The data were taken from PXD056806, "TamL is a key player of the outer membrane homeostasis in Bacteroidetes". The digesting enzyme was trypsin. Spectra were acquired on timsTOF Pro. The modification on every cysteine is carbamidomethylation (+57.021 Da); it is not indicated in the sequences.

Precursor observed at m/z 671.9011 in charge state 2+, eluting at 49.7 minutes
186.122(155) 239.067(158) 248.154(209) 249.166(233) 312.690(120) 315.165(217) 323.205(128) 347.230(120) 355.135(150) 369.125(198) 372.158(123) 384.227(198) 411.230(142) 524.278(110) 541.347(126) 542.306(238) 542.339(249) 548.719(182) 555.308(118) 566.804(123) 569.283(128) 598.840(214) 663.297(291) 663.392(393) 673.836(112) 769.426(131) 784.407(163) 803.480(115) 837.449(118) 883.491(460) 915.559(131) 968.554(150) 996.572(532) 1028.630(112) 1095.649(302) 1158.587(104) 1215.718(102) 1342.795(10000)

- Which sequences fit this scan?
  KGEILNEVIVTK, confident

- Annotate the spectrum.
  186.122 -> b2+; 315.165 -> b3+; 347.230 -> y3+; 411.230 -> b4-NH3+; 598.840 -> b11++; 663.392 -> precursor-NH3++; 784.407 -> b7+; 883.491 -> b8+; 915.559 -> y8+; 996.572 -> b9+; 1028.630 -> y9+; 1095.649 -> b10+; 1342.795 -> precursor+

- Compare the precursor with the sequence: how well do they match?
  By calculation the m/z is 671.9007, which means an error of +0.7 ppm.

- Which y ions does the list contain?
  y3, y8 and y9.

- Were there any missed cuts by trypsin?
  1, on the C-terminal side of K1.